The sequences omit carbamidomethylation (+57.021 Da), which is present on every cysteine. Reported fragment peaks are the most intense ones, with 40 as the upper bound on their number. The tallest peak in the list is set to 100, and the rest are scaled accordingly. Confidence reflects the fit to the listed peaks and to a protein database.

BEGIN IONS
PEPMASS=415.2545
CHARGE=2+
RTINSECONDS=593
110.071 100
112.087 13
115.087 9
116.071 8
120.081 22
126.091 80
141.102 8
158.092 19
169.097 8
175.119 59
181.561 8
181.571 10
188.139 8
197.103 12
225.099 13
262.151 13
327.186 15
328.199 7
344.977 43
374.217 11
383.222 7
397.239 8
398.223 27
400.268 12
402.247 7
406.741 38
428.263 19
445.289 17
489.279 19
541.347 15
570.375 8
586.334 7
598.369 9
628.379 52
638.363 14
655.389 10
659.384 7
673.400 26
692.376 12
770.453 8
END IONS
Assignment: RGTIK(+42.01)GR
Conf.: 0.98
Other candidates: none found
Formula: C34H64N14O10; Calculated mass: 828.4930 Da; Cleavages seen: 4 of 6; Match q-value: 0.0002; From protein: Protein SOP4 (SOP4, P39543); Observed mass: 828.494 Da
Fragment ions:
Imm-K(ac)-NH3	126.091
y1	175.119
prec-NH3++	406.741
y6	673.400
y1-NH3	158.092
b4	428.263
b6-NH3	638.363
Imm-R-NH3	112.087
b2-NH3	197.103
a4	400.268
b6	655.389
b5	598.369
a5	570.375
y3	402.247
b6++	328.199

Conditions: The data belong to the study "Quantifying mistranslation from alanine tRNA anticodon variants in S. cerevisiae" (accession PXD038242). The sample derives from Saccharomyces cerevisiae. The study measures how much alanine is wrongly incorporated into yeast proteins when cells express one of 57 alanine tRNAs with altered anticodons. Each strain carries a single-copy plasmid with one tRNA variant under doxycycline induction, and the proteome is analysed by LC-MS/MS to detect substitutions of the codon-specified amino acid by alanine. Recorded for this sample: material: cells; medium: medium lacking leucine and uracil. Peptides were generated by digestion with trypsin. Spectra from Orbitrap Eclipse, fragmentation method HCD.